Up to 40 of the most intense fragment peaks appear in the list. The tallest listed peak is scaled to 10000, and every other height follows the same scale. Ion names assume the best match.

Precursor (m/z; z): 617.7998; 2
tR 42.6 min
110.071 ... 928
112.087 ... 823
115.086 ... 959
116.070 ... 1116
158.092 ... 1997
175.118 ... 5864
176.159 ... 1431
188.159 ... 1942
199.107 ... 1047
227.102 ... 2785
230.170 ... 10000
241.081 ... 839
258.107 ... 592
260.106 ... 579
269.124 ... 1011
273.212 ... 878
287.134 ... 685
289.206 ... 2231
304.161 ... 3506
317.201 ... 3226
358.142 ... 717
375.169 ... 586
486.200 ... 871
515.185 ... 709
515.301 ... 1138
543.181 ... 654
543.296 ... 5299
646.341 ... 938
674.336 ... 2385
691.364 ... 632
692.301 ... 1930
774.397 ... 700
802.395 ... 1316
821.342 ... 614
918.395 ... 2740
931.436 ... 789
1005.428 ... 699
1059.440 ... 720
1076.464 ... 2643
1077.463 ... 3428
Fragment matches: whole tag = 230.170, y1 = 175.118, b3 = 543.296, y2 = 304.161, b1 = 317.201, internal-PE = 227.102, y7 = 918.395, b4 = 674.336, a1 = 289.206, y1-NH3 = 158.092, y5 = 692.301, b5 = 802.395, a3 = 515.301, internal-PE-CO = 199.107, a4 = 646.341, internal-PEMQ = 486.200, imm. R-NH3 = 112.087, b6 = 931.436, internal-PEM = 358.142, a5 = 774.397, y2-NH3 = 287.134, y6 = 821.342, internal-QE = 258.107, internal-MQ = 260.106
Assignment: [TMT6plex]-SPEMQEER
Confidence in the match: 0.99
PTMs: a TMT 6/10/11-plex tag on the N-terminus
Calculated monoisotopic mass: 1233.5862 Da
Error: -1.0 ppm
Matched intensity: 73%
Cleavages seen: 7 of 7
Protein's organism: Homo sapiens
Order not fixed by the main ion series: none

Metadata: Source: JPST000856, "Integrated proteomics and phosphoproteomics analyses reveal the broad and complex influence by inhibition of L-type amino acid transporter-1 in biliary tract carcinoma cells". Sample organism: Homo sapiens. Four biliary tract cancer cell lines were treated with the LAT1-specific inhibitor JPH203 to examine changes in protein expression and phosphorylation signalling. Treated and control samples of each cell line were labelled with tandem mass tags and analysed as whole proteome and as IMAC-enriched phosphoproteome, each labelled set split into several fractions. Recorded for this sample: strain: KKU-100; material: biliary tract cancer cells; extract: whole proteome. The peptides result from digestion with trypsin. For these measurements the instrument was Q Exactive.